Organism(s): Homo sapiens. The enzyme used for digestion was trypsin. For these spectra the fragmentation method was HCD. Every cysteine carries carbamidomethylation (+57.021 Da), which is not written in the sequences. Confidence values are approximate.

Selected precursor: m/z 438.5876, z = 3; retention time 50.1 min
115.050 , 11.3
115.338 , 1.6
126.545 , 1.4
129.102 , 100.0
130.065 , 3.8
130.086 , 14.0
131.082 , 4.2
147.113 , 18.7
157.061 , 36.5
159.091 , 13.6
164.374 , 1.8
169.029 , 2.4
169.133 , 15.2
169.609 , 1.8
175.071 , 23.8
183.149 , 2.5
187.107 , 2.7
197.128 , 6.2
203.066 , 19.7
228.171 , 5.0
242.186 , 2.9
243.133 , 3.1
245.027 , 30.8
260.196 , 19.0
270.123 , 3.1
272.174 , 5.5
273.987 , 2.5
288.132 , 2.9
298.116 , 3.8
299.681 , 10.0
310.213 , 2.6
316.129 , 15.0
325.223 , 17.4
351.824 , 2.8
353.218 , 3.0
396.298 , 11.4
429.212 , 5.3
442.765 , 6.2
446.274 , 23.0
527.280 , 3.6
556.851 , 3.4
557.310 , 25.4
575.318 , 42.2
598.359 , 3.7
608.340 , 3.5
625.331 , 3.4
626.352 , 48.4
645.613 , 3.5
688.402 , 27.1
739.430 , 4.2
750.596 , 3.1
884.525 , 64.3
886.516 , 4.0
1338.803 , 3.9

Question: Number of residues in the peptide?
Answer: Residue count: 11.

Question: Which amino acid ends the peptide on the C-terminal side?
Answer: Lysine [K].

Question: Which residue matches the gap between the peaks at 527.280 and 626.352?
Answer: The peaks are 99.072 apart, matching valine (V) with residue mass 99.068.

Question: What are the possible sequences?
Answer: SDVKPVIQ[Deamidated]WLK - near certain, 99%

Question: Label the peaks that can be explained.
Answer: 129.10 -> y1-H2O, 884.53 -> y7, 626.35 -> b6, 575.32 -> y4, 688.40 -> y5, 557.31 -> y4-H2O, 175.07 -> a2, 446.27 -> y3, 203.07 -> b2, 260.20 -> y2, 147.11 -> y1, 325.22 -> internal VKP, 169.13 -> internal PV-CO, 316.13 -> internal Q[Deamidated]W, 130.09 -> y1-NH3, 159.09 -> imm. W, 197.13 -> internal PV, 442.77 -> y7++, 429.21 -> internal IQ[Deamidated]W, 228.17 -> internal VK, 739.43 -> b7, 598.36 -> a6, 527.28 -> b5, 608.34 -> b6-H2O, 625.33 -> internal PVIQ[Deamidated]W, 243.13 -> internal IQ[Deamidated], 242.19 -> y2-H2O, 288.13 -> internal Q[Deamidated]W-CO, 310.21 -> internal PVI

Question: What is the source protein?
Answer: Fibroblast growth factor receptor-like 1 (FGFRL1, Q8N441), residues 272 to 282.

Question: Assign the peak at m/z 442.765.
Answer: The peak at m/z 442.765 belongs to y7++, i.e. the last 7 residues (PVIQWLK), charge 2+.

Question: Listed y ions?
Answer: y1, y2, y3, y4, y5 and y7.